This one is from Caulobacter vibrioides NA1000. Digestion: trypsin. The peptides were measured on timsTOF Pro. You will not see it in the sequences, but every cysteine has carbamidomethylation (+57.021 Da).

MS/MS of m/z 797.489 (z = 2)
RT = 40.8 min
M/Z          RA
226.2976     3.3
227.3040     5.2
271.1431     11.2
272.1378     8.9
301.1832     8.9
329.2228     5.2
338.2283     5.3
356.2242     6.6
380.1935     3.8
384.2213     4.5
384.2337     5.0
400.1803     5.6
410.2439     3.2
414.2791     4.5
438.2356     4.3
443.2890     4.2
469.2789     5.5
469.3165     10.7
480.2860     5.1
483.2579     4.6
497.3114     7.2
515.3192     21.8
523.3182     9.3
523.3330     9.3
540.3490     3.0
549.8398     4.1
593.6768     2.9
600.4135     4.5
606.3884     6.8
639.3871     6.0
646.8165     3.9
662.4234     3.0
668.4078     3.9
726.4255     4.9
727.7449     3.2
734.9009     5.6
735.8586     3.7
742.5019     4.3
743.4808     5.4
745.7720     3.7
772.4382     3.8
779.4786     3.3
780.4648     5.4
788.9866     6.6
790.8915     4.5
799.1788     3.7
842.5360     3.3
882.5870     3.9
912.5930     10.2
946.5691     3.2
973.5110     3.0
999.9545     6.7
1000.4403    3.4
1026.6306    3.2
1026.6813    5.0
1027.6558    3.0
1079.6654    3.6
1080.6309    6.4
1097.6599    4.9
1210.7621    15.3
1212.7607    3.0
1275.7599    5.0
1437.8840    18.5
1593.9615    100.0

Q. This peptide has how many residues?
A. Length: 16 residues.

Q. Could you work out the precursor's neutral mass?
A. Multiplying (m/z − 1.00728) by 2 gives a neutral mass of 1592.963 Da.

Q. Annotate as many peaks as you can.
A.
m/z 301.1832: y3
m/z 414.2791: y4
m/z 515.3192: y5
m/z 912.5930: y9
m/z 1026.6306: y10
m/z 1097.6599: y11
m/z 1210.7621: y12
m/z 662.4234: y13 2+
m/z 1437.8840: y14
m/z 271.1431: b3
m/z 384.2213: b4
m/z 497.3114: b5
m/z 1079.6654: b11
m/z 1080.6309: y11-NH3
m/z 480.2860: b5-NH3
m/z 1275.7599: b13-H2O
m/z 469.3165: a5
m/z 788.9866: prec-NH3 2+

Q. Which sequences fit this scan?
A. {"GVNILANAVKVTLGPK": "99%"}

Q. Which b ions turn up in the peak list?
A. b3, b4, b5 and b11.

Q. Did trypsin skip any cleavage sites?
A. Uncut after K10; total 1.

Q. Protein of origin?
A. Chaperonin GroEL (groEL, B8H163), residues 19 to 34.

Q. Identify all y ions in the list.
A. y3, y4, y5, y9, y10, y11, y12, y13 and y14.